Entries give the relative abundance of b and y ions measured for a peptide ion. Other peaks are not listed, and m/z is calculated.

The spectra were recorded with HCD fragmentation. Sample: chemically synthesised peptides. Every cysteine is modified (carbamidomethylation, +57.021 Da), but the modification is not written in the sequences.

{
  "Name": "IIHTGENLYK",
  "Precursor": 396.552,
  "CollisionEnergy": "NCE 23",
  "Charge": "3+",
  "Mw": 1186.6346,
  "data": [[147.113, 140, "y1"], [212.134, 40, "y3^2"], [269.155, 20, "y4^2"], [310.176, 250, "y2"], [326.177, 80, "b6^2"], [364.234, 70, "b3"], [383.198, 80, "b7^2"], [412.711, 40, "y7^2"], [423.260, 130, "y3"], [481.241, 340, "y8^2"], [522.303, 20, "b5"], [537.303, 150, "y4"], [537.783, 999, "y9^2"], [651.346, 100, "b6"], [666.346, 20, "y5"], [723.367, 80, "y6"], [765.389, 180, "b7"], [824.415, 200, "y7"], [878.473, 20, "b8"]]
}

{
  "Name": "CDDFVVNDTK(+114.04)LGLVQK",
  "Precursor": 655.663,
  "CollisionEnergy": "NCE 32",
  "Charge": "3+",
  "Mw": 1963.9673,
  "data": [[147.113, 360, "y1"], [244.166, 100, "y4^2"], [275.171, 370, "y2"], [276.065, 390, "b2"], [374.240, 370, "y3"], [391.092, 899, "b3"], [450.287, 140, "y7^2"], [487.324, 120, "y4"], [500.811, 80, "y8^2"], [538.160, 599, "b4"], [544.345, 899, "y5"], [615.346, 150, "y10^2"], [637.229, 450, "b5"], [657.429, 999, "y6"], [664.880, 130, "y11^2"], [736.297, 120, "b6"], [899.567, 330, "y7"], [1000.615, 240, "y8"], [1115.642, 230, "y9"], [1229.685, 300, "y10"], [1328.753, 150, "y11"]]
}

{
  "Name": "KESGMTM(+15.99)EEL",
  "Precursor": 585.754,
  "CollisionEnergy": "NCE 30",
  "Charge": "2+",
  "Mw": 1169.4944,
  "data": [[132.102, 999, "y1"], [258.145, 159, "b2"], [261.145, 138, "y2"], [317.647, 21, "b6^2"], [345.177, 170, "b3"], [390.187, 96, "y3"], [391.165, 181, "b7^2"], [402.198, 74, "b4"], [455.686, 414, "b8^2"], [520.207, 202, "b9^2"], [533.239, 648, "b5"], [537.222, 85, "y4"], [634.286, 468, "b6"], [638.270, 85, "y5"], [781.322, 606, "b7"], [910.365, 957, "b8"], [913.364, 21, "y8"], [1039.407, 638, "b9"]]
}

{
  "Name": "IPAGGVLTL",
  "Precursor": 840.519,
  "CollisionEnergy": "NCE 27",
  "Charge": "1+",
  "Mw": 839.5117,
  "data": [[211.144, 50, "b2"], [233.150, 20, "y2"], [282.181, 30, "b3"], [339.203, 30, "b4"], [346.234, 20, "y3"], [396.224, 90, "b5"], [495.293, 999, "b6"], [559.345, 40, "y6"], [608.377, 599, "b7"], [630.382, 30, "y7"], [709.424, 250, "b8"], [727.435, 360, "y8"]]
}

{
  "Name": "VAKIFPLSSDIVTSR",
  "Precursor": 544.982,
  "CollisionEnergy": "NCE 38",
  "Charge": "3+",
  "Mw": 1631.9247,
  "data": [[171.113, 80, "b2"], [175.119, 210, "y1"], [262.151, 90, "y2"], [299.208, 60, "b3"], [328.710, 110, "b6^2"], [363.199, 509, "y3"], [412.292, 140, "b4"], [428.768, 10, "b8^2"], [462.267, 999, "y4"], [537.793, 10, "y10^2"], [559.360, 330, "b5"], [575.351, 569, "y5"], [586.340, 10, "b11^2"], [656.413, 70, "b6"], [690.378, 320, "y6"], [769.497, 80, "b7"], [777.410, 290, "y7"], [864.442, 500, "y8"], [977.526, 50, "y9"], [1058.588, 80, "b10"], [1074.579, 50, "y10"], [1221.647, 10, "y11"]]
}

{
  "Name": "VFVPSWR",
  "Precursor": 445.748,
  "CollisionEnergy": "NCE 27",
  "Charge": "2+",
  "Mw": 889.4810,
  "data": [[175.119, 30, "y1"], [247.144, 649, "b2"], [273.145, 130, "y4^2"], [322.679, 40, "y5^2"], [346.213, 40, "b3"], [448.230, 30, "y3"], [545.283, 999, "y4"], [644.352, 370, "y5"], [791.420, 100, "y6"]]
}

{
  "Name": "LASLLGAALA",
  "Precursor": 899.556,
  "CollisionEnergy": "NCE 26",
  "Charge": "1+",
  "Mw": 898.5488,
  "data": [[185.128, 30, "b2"], [203.139, 30, "y2"], [272.160, 110, "b3"], [274.176, 20, "y3"], [385.245, 370, "b4"], [402.235, 40, "y5"], [498.329, 250, "b5"], [515.319, 150, "y6"], [555.350, 160, "b6"], [626.387, 599, "b7"], [628.403, 40, "y7"], [697.424, 999, "b8"], [715.435, 20, "y8"], [810.508, 280, "b9"]]
}

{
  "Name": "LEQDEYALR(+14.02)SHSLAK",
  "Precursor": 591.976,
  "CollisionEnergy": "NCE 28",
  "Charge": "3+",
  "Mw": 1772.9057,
  "data": [[147.113, 40, "y1"], [218.150, 60, "y2"], [243.134, 330, "b2"], [331.234, 20, "y3"], [371.193, 20, "b3"], [418.266, 50, "y4"], [463.283, 10, "y8^2"], [498.801, 50, "y9^2"], [580.333, 120, "y10^2"], [642.357, 20, "y6"], [644.854, 180, "y11^2"], [702.367, 390, "y12^2"], [766.397, 999, "y13^2"], [830.918, 420, "y14^2"]]
}

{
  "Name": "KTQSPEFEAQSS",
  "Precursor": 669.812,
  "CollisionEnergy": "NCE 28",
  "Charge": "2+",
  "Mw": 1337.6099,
  "data": [[106.050, 180, "y1"], [193.082, 999, "y2"], [321.140, 60, "y3"], [358.208, 70, "b3"], [445.241, 120, "b4"], [474.227, 150, "b8^2"], [509.746, 110, "b9^2"], [573.775, 70, "b10^2"], [617.291, 240, "b11^2"], [671.336, 80, "b6"], [818.404, 160, "b7"], [894.384, 40, "y8"], [947.447, 400, "b8"], [1018.484, 220, "b9"], [1146.543, 210, "b10"]]
}

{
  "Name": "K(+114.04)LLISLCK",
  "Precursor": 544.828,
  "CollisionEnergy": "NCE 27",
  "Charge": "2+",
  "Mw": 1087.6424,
  "data": [[147.113, 100, "y1"], [307.143, 220, "y2"], [356.229, 270, "b2"], [420.228, 70, "y3"], [469.313, 300, "b3"], [507.260, 480, "y4"], [582.397, 210, "b4"], [620.344, 450, "y5"], [669.429, 50, "b5"], [733.428, 999, "y6"], [782.513, 90, "b6"], [846.512, 210, "y7"], [942.544, 90, "b7"]]
}